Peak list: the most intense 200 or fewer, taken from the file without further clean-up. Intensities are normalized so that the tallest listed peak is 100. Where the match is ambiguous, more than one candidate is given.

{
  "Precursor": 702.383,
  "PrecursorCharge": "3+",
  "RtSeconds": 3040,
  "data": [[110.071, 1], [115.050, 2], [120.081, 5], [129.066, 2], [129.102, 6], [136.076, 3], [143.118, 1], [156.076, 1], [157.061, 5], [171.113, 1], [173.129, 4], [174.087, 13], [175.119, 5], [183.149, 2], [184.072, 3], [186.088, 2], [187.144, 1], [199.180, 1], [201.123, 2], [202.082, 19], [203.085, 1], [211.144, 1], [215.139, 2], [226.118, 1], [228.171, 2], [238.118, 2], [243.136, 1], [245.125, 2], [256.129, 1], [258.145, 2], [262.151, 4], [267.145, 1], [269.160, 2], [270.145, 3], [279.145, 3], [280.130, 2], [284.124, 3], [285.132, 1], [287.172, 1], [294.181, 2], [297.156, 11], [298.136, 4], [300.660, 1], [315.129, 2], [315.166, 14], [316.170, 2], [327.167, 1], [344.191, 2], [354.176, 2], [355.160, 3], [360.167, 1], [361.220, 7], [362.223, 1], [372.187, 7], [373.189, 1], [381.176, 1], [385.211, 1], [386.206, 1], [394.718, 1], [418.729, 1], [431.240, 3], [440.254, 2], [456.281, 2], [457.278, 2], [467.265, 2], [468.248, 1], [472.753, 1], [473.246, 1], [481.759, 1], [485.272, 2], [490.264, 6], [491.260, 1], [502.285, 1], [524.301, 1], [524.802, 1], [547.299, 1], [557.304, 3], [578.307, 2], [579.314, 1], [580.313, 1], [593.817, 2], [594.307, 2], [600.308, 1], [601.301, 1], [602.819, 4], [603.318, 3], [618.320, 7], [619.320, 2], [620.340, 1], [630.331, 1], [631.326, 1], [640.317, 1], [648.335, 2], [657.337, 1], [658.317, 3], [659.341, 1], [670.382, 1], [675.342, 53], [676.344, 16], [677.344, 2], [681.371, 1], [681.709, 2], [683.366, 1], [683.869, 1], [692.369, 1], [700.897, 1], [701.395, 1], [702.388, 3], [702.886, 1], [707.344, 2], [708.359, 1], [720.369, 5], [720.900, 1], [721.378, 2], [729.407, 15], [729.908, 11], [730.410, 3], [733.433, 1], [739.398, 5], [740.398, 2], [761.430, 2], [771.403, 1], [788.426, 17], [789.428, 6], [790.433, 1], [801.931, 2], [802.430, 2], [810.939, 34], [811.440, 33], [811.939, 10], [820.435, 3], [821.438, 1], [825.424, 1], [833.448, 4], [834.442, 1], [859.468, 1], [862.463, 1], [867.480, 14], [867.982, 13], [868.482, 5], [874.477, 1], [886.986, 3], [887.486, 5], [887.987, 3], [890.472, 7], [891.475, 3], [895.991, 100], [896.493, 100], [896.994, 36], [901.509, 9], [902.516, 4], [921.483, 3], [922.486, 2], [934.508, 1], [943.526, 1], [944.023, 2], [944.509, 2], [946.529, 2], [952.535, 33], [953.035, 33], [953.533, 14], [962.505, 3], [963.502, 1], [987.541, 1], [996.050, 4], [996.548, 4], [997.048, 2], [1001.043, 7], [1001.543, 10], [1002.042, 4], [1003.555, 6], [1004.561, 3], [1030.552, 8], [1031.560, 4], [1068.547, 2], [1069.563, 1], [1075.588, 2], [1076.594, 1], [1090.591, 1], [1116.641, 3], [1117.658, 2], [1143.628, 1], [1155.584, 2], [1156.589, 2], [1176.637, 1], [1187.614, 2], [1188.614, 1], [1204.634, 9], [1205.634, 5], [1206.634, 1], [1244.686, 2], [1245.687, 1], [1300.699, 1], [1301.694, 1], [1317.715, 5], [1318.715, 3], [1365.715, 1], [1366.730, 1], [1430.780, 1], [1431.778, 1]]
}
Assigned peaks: imm Y = 136.076, int. LG-CO = 143.118, int. LG = 171.113, int. SL-CO = 173.129, a2 = 174.087, y1 = 175.119, b2-H2O = 184.072, int. GQ = 186.088, int. TI-CO = 187.144, int. SL = 201.123, b2 = 202.082, b2 isotope = 203.085, int. TI = 215.139, int. IE = 243.136, y2-NH3 = 245.125, int. SLG = 258.145, y2 = 262.151, a3 = 287.172, b3-H2O = 297.156, b3-NH3 = 298.136, y5-H2O 2+ = 300.660, int. GQE = 315.129, b3 = 315.166, b3 isotope = 316.170, y3-NH3 = 344.191, b4-H2O = 354.176, b4-NH3 = 355.160, y3 = 361.220, y3 isotope = 362.223, b4 = 372.187, b4 isotope = 373.189, y7-NH3 2+ = 386.206, y7 2+ = 394.718, a5 = 457.278, b5-H2O = 467.265, b5-NH3 = 468.248, b9-H2O 2+ = 472.753, b9-NH3 2+ = 473.246, b9 2+ = 481.759, b5 = 485.272, y4 = 490.264, b11-H2O 2+ = 593.817, b11-NH3 2+ = 594.307, y5-H2O = 600.308, b11 2+ = 602.819, b11 2+ isotope = 603.318, y5 = 618.320, y5 isotope = 619.320, a6 = 620.340, b6-H2O = 630.331, b6 = 648.335, y6-H2O = 657.337, y6-NH3 = 658.317, y6 = 675.342, y6 isotope = 676.344, y6 2nd isotope = 677.344, precursor 3+ = 702.388, y13-NH3 2+ = 720.900, y13 2+ = 729.407, y13 2+ isotope = 729.908, y13 2+ 2nd isotope = 730.410, y7-NH3 = 771.403, y7 = 788.426, y7 isotope = 789.428, y7 2nd isotope = 790.433, y14-H2O 2+ = 801.931, y14-NH3 2+ = 802.430, y14 2+ = 810.939, y14 2+ isotope = 811.440, y14 2+ 2nd isotope = 811.939, y15 2+ = 867.480, y15 2+ isotope = 867.982, y15 2+ 2nd isotope = 868.482, y16-H2O 2+ = 886.986, y16-NH3 2+ = 887.486, y16-NH3 2+ isotope = 887.987, y16 2+ = 895.991, y16 2+ isotope = 896.493, y16 2+ 2nd isotope = 896.994, y8 = 901.509, y8 isotope = 902.516, a9 = 934.508, y17-H2O 2+ = 943.526, y17-NH3 2+ = 944.023, y17 2+ = 952.535, y17 2+ isotope = 953.035, y17 2+ 2nd isotope = 953.533, b9 = 962.505, b9 isotope = 963.502, y18-NH3 2+ = 987.541, y18 2+ = 996.050, y18 2+ isotope = 996.548, y18 2+ 2nd isotope = 997.048, y9 = 1030.552, y9 isotope = 1031.560, b10 = 1075.588, b10 isotope = 1076.594, y10 = 1143.628, a11 = 1176.637, b11-NH3 = 1187.614, b11-NH3 isotope = 1188.614, b11 = 1204.634, b11 isotope = 1205.634, b11 2nd isotope = 1206.634, y11 = 1244.686, y11 isotope = 1245.687, b12-NH3 = 1300.699, b12-NH3 isotope = 1301.694, b12 = 1317.715, b12 isotope = 1318.715
Hits:
* NSLGLYGRTIELLGQEVSR | very strong
Modified residues: none
Formula: C91H153N27O30
Theoretical neutral mass: 2104.1277 Da
Matched intensity: 81%
Backbone bonds with an ion: 17 of 18
Observed mass: 2104.127 Da

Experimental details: Recorded for this sample: run type: standard. Fragmentation was done with HCD. Source: synthetic peptides.